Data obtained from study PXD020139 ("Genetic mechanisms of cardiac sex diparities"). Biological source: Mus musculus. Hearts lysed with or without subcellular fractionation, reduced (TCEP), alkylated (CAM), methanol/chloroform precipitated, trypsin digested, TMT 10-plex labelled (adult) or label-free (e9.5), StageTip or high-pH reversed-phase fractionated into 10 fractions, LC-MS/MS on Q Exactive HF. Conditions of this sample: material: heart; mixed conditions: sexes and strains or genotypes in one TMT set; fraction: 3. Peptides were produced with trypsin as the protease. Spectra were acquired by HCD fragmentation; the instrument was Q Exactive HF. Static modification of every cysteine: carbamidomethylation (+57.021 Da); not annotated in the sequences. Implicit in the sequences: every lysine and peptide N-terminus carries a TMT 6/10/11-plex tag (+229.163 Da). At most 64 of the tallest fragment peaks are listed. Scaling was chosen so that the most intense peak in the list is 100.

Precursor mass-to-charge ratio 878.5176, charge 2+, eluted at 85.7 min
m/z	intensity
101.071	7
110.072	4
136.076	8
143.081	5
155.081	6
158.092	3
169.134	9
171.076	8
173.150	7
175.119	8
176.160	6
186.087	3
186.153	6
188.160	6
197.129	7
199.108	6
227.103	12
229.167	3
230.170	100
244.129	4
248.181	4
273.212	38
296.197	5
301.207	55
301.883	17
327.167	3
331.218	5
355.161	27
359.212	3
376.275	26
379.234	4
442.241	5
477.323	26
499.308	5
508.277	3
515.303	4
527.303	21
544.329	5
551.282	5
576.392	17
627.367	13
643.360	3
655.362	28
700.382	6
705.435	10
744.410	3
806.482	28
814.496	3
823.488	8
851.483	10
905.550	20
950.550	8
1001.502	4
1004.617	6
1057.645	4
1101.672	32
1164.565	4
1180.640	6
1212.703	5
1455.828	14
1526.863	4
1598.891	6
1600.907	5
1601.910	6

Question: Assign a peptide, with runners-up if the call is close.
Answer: APEQPVVTEVTK [0.99]

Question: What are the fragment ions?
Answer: y1 at 376.275; y2 at 477.323; y3 at 576.392; y4 at 705.435; y5 at 806.482; y6 at 905.550; y7 at 1004.617; y8 at 1101.672; y11 at 1455.828; b1 at 301.207; b3 at 527.303; b4 at 655.362; b6 at 851.483; b7 at 950.550; b9 at 1180.640; y9-NH3 at 1212.703; a1 at 273.212; a3 at 499.308; a4 at 627.367; a6 at 823.488; internal-PV-CO at 169.134; internal-PV at 197.129; internal-PE-CO at 199.108; internal-PE at 227.103; internal-PVV at 296.197; internal-PEQ at 355.161; internal-PEQPV at 551.282; immonium Q at 101.071; cleaved tag at 230.170

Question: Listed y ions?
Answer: y1, y2, y3, y4, y5, y6, y7, y8 and y11.

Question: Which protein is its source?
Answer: Titin (Ttn, A2ASS6), residues 18803 to 18814.

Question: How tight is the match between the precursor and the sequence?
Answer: Computed m/z 878.5165, giving +1.3 ppm error.